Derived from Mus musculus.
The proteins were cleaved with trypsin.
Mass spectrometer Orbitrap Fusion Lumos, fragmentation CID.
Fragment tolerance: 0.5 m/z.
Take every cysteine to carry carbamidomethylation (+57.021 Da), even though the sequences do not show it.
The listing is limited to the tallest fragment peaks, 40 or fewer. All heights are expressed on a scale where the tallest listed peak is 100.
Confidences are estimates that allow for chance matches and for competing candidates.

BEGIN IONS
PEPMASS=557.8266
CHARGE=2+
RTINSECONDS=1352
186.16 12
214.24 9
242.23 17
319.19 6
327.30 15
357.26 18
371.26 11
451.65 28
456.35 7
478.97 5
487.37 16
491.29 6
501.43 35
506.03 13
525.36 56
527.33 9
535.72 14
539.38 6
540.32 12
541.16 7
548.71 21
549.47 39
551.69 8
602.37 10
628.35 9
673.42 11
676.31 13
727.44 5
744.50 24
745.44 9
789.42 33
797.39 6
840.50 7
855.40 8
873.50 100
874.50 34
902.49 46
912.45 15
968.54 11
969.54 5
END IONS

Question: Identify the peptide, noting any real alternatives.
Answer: IKEAADVIQK
Match probability: 0.99

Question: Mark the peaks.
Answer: [(214.24, "a2"), (242.23, "b2"), (371.26, "b3"), (487.37, "y4"), (501.43, "y9(2+)"), (548.71, "prec-H2O(2+)"), (602.37, "y5"), (628.35, "b6"), (673.42, "y6"), (744.50, "y7"), (745.44, "y7 isotope"), (840.50, "b8"), (855.40, "y8-H2O"), (873.50, "y8"), (874.50, "y8 isotope"), (968.54, "b9"), (969.54, "b9 isotope")]

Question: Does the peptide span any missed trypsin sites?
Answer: 1 (after K2).

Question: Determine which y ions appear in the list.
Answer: y4, y5, y6, y7, y8 and y9.

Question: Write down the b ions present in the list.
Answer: b2, b3, b6, b8 and b9.

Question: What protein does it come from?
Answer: Exocyst complex component 5 (Exoc5, Q3TPX4), residues 156 to 165.